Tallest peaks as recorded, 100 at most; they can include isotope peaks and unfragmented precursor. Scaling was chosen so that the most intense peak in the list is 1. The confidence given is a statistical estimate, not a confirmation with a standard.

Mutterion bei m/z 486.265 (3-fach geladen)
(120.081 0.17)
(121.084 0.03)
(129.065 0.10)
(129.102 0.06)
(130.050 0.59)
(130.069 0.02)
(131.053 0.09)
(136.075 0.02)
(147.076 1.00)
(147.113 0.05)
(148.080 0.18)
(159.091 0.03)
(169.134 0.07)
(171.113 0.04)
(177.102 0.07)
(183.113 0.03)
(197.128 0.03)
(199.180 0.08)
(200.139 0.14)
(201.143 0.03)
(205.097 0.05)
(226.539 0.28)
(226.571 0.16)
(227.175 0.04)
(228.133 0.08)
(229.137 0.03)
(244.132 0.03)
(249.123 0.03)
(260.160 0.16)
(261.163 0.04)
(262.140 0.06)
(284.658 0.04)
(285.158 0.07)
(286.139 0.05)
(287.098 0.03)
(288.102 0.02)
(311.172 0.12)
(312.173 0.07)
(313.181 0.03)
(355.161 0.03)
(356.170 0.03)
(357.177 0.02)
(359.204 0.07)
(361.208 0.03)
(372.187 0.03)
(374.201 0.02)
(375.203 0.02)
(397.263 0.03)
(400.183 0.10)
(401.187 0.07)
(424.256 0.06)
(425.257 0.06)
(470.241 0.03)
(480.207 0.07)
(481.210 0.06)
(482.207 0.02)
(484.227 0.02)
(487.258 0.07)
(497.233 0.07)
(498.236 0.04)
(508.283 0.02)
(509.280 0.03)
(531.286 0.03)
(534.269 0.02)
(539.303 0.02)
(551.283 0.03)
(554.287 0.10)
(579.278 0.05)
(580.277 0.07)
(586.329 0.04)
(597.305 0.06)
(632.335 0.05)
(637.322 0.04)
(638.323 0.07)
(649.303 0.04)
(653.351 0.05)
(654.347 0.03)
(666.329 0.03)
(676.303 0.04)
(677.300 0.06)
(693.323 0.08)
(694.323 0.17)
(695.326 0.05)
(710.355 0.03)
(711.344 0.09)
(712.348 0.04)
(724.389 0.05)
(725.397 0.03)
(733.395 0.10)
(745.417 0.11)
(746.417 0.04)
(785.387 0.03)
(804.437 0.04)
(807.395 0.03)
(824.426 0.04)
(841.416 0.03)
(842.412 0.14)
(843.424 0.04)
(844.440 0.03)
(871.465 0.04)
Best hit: RPWNVAFVQPSR - 0.90
PTMs: none
Formula: C67H101N21O16
Intensity explained: 12%
Cleavages seen: 7 of 11
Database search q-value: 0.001
Protein: Glycine--tRNA ligase alpha subunit (glyQ, H9UCQ6)
Species: Fervidobacterium pennivorans
Precursor neutral mass: 1455.773 Da
Order not shown by the fragments: R1-W3, P10-R12
Peak identities:
359.20	y3
244.13	y4++
586.33	y5
733.40	y6
804.44	y7
509.28	y9++
554.29	b4
653.35	b5
724.39	b6
871.47	b7
470.24	y4-NH3
285.16	y5-NH3++
120.08	F immonium
159.09	W immonium
121.08	F immonium 13C
725.40	b6 13C

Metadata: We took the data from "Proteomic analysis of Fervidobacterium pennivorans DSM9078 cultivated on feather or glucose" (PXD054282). Species: Fervidobacterium pennivorans DSM 9078. Experimental condition: strain: DSM 9078; genome: CP003260. Proteolysis was carried out with trypsin. The experiment used Orbitrap Exploris 480 as its mass spectrometer.